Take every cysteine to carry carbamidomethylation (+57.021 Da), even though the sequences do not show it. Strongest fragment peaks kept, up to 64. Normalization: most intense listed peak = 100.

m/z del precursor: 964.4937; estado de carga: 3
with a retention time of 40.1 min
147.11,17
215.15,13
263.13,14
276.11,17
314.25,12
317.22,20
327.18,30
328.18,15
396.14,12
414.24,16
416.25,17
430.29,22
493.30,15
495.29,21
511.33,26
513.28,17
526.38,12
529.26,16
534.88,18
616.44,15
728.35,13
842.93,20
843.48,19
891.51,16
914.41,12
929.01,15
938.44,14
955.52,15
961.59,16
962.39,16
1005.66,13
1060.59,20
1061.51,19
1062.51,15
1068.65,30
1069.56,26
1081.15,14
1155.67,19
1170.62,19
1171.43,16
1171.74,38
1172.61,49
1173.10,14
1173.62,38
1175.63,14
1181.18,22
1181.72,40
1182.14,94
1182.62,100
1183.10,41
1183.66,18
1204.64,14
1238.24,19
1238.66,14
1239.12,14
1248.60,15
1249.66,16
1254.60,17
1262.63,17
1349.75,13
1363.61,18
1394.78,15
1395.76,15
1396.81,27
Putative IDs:
  IVTLVEQGPNSGIFSSSDSNDQSVIGIK (confidence 90%)
PTMs: none
Formula: C124H203N33O46
Matched intensity: 25%
Bond coverage: 12 of 27
Protein: Peptidase (Nmar_0333, A9A445)
Stretches of unproven order: I1-T3, L4-V5, E6-F14, S19-Q22, G26-I27
Peak annotations: {"y1": 147.11, "b3": 314.25, "y3": 317.22, "y4": 430.29, "y5-H2O": 511.33, "b5": 526.38, "y5": 529.26, "y6": 616.44, "b14++": 728.35, "y9-H2O": 955.52, "y10": 1060.59, "b23-H2O++": 1173.10, "y11": 1175.63, "b23++": 1182.14, "y12": 1262.63, "y13": 1349.75}

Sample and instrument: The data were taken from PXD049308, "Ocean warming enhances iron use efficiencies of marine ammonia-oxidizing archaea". Sample: Nitrosopumilus maritimus SCM1. Experimental condition: strain: SCM1; material: whole cells; medium: trace metal clean medium with 1 mM ammonia. The protein sample was treated with trypsin for digestion. Run on Orbitrap Fusion. MS2 resolution: low (0.5 m/z tolerance).